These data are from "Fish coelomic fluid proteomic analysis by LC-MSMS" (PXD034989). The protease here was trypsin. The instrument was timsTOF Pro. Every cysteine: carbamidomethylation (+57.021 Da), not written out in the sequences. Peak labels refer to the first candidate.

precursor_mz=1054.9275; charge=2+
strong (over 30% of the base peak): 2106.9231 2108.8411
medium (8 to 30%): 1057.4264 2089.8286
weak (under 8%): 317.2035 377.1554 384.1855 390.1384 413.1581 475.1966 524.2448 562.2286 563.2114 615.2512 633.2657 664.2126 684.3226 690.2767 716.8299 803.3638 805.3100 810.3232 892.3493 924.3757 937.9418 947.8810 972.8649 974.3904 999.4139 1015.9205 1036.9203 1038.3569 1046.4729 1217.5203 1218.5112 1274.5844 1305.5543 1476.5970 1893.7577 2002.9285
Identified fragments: {"810.3232": "y7", "1217.5203": "y10", "1476.5970": "y13", "1893.7577": "y17", "475.1966": "b4", "562.2286": "b5", "633.2657": "b6", "690.2767": "b7", "805.3100": "b8", "892.3493": "b9", "615.2512": "b6-H2O", "2108.8411": "p"}
Possible peptides:
1. NTCVSAGDSPFYCSTDEAK | very likely
Mods: only the fixed ones; Molecular formula: C86H129N23O35S2; Precursor error: -2.8 ppm; Intensity explained: 53%; Backbone bonds with an ion: 8 of 18; Measured neutral mass: 2107.840 Da; Order not shown by the fragments: N1-T2, C3-V4, P10-Y12, C13-K19